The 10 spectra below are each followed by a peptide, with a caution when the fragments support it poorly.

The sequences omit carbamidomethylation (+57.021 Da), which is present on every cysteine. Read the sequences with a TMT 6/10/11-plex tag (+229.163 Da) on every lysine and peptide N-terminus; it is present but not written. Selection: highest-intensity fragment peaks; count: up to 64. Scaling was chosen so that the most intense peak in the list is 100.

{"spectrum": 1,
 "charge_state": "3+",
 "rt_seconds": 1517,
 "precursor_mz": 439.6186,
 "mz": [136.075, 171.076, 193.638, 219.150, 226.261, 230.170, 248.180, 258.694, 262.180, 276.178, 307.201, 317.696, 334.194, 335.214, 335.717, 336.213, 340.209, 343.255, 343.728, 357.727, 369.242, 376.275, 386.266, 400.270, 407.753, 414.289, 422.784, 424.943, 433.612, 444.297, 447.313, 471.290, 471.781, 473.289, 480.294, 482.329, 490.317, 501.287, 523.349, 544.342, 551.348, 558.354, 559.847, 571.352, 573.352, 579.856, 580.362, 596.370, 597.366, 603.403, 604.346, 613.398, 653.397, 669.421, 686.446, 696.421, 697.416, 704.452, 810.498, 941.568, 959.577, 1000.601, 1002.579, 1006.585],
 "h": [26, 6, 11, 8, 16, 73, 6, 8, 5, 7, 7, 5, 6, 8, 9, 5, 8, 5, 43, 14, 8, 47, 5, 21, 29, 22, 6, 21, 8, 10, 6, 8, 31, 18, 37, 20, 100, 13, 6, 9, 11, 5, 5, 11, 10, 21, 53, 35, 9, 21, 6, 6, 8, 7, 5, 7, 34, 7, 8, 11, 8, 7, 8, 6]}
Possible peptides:
1. RLNTLNK [75%]
Peak identities: 376.28 [y1]; 490.32 [y2]; 603.40 [y3]; 704.45 [y4]; 386.27 [b1]; 193.64 [b1 2+]; 613.40 [b3]; 307.20 [b3 2+]; 357.73 [b4 2+]; 941.57 [b6]; 471.29 [b6 2+]; 473.29 [y2-NH3]; 686.45 [y4-H2O]; 343.73 [y4-H2O 2+]; 482.33 [b2-NH3]; 596.37 [b3-NH3]; 697.42 [b4-NH3]; 810.50 [b5-NH3]; 433.61 [precursor-H2O 3+]; 230.17 [intact tag]

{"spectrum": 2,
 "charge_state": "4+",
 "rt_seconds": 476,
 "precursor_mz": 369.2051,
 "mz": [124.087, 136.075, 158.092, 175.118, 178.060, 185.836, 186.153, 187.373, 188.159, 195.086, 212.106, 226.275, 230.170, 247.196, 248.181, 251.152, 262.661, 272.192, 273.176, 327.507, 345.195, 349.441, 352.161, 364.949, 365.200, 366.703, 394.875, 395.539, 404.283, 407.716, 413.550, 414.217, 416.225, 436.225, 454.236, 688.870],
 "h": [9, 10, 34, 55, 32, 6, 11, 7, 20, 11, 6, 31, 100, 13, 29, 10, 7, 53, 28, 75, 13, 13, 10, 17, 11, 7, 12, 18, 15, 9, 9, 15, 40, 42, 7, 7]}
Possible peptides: unknown

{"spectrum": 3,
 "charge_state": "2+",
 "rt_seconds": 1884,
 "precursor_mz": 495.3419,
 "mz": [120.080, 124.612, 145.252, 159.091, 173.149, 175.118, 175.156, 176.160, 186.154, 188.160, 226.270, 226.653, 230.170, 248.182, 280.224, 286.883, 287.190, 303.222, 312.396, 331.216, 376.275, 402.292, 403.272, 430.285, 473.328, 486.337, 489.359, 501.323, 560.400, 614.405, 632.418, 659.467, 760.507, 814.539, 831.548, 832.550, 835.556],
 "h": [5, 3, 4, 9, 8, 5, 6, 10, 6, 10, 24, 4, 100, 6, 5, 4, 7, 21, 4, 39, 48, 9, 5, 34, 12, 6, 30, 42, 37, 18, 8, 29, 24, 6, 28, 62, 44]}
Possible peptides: no peptide assigned

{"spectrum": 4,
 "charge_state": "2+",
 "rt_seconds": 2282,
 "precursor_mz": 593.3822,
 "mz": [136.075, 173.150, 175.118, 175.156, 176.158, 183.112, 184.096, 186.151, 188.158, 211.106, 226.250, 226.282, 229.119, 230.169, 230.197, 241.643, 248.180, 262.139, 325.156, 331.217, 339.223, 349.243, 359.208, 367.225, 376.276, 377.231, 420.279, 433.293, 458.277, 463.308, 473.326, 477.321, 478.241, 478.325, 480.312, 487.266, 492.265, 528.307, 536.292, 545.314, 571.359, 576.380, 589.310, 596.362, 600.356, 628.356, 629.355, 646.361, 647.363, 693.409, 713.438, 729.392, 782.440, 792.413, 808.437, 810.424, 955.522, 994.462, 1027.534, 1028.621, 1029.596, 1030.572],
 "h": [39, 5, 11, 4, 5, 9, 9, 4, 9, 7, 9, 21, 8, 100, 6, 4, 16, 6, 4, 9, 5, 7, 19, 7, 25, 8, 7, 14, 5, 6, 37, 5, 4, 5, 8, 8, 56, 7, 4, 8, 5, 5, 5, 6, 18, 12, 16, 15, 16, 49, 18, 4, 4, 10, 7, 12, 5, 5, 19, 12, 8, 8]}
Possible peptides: unknown

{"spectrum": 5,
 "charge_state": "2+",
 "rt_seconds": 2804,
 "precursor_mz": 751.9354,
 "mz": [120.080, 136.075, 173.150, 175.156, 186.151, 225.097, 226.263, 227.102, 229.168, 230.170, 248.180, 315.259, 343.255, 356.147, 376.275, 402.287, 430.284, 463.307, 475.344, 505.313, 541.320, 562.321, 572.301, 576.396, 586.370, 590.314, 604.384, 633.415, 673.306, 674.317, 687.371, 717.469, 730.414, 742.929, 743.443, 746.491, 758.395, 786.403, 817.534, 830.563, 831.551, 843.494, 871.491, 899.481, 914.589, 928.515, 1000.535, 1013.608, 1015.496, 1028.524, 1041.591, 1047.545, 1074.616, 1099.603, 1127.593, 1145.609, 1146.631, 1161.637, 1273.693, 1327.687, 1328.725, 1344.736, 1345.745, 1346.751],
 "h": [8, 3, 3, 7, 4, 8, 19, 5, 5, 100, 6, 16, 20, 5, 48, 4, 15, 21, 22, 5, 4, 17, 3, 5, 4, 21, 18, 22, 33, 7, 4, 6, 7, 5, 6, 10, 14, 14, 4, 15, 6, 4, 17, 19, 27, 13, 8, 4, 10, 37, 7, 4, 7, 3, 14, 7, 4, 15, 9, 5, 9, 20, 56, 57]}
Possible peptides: unknown

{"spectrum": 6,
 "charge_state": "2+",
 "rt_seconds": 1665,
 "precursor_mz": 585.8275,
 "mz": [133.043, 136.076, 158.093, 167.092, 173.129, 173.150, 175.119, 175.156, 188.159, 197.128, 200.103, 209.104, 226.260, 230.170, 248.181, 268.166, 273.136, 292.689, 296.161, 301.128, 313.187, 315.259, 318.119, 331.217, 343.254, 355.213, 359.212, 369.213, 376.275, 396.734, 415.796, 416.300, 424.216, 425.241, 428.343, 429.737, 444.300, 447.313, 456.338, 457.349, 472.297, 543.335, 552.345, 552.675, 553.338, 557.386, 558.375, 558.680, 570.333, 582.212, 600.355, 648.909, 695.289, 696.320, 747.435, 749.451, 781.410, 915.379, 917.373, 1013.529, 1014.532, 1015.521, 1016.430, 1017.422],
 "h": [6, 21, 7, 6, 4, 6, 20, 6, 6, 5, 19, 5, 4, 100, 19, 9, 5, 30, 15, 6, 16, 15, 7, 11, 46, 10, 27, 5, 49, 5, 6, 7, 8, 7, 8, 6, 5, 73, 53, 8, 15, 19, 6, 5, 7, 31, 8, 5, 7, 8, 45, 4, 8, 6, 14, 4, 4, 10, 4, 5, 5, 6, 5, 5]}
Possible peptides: no peptide assigned

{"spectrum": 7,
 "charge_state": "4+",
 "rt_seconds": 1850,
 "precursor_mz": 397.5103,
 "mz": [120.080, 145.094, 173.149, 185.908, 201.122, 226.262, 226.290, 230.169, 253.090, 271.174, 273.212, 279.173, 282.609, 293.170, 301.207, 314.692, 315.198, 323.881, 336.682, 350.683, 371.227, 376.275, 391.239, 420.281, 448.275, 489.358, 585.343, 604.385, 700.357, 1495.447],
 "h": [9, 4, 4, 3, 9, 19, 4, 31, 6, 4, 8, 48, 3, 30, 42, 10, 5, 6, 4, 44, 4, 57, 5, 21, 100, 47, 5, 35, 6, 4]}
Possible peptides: unidentified

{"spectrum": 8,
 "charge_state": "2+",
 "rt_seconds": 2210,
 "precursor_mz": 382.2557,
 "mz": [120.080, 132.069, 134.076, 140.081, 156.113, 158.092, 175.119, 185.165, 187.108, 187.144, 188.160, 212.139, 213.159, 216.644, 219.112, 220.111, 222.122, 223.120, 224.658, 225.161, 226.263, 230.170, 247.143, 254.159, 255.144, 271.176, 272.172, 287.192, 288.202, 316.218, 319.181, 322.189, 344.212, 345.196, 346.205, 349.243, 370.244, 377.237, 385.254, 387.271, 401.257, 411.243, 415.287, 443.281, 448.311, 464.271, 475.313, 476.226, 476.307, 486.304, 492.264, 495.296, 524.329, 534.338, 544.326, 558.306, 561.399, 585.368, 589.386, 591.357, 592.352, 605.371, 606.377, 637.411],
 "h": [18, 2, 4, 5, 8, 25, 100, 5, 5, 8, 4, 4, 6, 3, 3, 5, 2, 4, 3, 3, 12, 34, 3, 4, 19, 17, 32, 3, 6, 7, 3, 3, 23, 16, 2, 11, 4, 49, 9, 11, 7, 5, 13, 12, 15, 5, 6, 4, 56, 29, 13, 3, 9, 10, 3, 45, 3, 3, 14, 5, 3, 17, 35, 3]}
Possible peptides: unidentified

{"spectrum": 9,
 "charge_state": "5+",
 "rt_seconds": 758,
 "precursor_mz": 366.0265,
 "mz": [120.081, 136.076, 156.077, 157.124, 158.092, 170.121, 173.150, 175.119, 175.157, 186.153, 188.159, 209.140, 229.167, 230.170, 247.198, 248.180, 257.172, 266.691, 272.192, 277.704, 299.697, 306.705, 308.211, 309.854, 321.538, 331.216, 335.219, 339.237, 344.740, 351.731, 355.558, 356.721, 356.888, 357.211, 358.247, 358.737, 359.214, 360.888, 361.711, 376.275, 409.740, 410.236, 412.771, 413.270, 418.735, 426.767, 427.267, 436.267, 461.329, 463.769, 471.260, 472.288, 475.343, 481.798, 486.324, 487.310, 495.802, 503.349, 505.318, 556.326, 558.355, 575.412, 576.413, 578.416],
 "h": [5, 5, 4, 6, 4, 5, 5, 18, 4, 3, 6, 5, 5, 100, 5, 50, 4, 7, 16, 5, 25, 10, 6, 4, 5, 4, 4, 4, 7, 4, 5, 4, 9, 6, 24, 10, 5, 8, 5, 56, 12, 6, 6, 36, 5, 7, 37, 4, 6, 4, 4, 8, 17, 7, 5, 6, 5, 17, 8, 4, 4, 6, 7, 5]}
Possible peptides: no reliable match

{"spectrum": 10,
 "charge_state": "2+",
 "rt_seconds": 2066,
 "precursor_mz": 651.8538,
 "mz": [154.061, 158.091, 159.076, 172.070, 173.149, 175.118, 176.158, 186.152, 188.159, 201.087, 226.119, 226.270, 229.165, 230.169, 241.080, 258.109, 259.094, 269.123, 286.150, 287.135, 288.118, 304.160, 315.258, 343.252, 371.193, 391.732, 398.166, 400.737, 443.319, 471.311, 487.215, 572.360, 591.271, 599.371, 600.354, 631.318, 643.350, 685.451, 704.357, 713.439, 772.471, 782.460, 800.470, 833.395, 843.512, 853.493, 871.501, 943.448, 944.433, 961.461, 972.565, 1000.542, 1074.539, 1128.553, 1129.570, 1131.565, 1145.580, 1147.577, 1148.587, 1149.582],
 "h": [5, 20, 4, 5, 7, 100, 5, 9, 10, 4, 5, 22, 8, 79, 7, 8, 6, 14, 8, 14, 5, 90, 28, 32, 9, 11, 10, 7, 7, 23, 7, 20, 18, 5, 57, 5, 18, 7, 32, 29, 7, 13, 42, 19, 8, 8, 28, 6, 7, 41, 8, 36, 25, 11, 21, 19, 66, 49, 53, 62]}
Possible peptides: unknown

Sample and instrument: Taxonomy: Homo sapiens. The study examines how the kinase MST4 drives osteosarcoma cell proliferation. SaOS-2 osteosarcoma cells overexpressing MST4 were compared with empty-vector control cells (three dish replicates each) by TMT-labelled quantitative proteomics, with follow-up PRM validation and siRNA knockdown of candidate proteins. The sample: strain: SaOS-2; material: osteosarcoma cells; tmt mix: MST4 overexpression and empty vector control, three replicates each. Enzyme: trypsin. Fragment spectra were generated by HCD and measured on Orbitrap Fusion.